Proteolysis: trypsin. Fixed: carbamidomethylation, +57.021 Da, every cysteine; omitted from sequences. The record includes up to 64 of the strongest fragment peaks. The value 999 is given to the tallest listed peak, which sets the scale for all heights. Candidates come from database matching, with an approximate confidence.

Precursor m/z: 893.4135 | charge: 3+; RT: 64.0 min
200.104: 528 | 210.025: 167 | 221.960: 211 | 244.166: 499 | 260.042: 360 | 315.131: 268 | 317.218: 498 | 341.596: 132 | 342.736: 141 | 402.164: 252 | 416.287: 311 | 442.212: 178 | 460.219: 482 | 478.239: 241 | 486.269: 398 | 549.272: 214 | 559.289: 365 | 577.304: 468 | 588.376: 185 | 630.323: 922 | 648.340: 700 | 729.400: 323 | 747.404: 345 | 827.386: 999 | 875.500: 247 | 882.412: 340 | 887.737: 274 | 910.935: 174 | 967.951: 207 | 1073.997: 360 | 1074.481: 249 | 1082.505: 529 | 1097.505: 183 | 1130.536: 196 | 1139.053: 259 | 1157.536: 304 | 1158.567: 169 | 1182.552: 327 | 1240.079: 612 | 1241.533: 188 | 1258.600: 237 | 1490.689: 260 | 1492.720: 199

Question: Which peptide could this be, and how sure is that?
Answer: AQDSLNDNTTKTMTSDKPEDNQPK (99%)

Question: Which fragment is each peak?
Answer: [(244.166, "y2"), (486.269, "y4"), (827.386, "y7"), (478.239, "y8 2+"), (1157.536, "y10"), (1258.600, "y11"), (1490.689, "y13"), (910.935, "y16 2+"), (967.951, "y17 2+"), (1082.505, "y19 2+"), (1139.053, "y20 2+"), (1182.552, "y21 2+"), (1240.079, "y22 2+"), (200.104, "b2"), (315.131, "b3"), (402.164, "b4"), (1073.997, "y19-NH3 2+"), (1130.536, "y20-NH3 2+"), (887.737, "p-NH3 3+")]

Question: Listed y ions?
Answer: y2, y4, y7, y8, y10, y11, y13, y16, y17, y19, y20, y21 and y22.